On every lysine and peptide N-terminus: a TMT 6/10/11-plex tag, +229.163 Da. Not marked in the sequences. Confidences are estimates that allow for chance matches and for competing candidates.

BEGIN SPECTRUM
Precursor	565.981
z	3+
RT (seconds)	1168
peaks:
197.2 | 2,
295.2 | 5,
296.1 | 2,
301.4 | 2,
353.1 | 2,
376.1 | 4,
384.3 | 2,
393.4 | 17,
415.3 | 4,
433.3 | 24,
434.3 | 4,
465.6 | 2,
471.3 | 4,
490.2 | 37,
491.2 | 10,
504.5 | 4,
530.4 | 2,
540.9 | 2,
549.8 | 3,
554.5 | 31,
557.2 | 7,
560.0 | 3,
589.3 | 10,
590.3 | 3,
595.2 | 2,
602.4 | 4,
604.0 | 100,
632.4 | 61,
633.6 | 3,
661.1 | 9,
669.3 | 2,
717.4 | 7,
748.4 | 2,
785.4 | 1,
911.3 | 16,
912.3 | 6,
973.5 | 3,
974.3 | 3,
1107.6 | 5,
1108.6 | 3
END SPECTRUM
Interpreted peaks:
| m/z | ion |
|---|---|
| 376.1 | y1 |
| 433.3 | y2 |
| 490.2 | y3 |
| 589.3 | y4 |
| 295.2 | y4++ |
| 785.4 | y6 |
| 393.4 | y6++ |
| 748.4 | b5 |
| 911.3 | b6 |
| 504.5 | b7++ |
| 1107.6 | b8 |
| 554.5 | b8++ |
| 604.0 | b9++ |
| 632.4 | b10++ |
| 415.3 | y2-H2O |
| 560.0 | prec-H2O+++ |
| 434.3 | y2 13C |
| 491.2 | y3 13C |
| 590.3 | y4 13C |
| 912.3 | b6 13C |
| 1108.6 | b8 13C |
Interpretation: QSTDSYPVVGGK [secure]
Molecular formula: C69[13C]8H124N16[15N]2O24
Monoisotopic mass: 1694.9245 Da
Share of listed intensity explained: 85%
Backbone bonds with an ion: 7 of 11
Observed mass: 1694.921 Da

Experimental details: The sample was taken from Homo sapiens. The sample: material: nuclear lysate; extract: streptavidin enrichment of biotin-tagged chromatin proteins. Protein cleavage by trypsin. The measurements used LTQ Orbitrap as the mass spectrometer and CID for fragmentation. Fragment masses are of low resolution, good to about 0.5 m/z.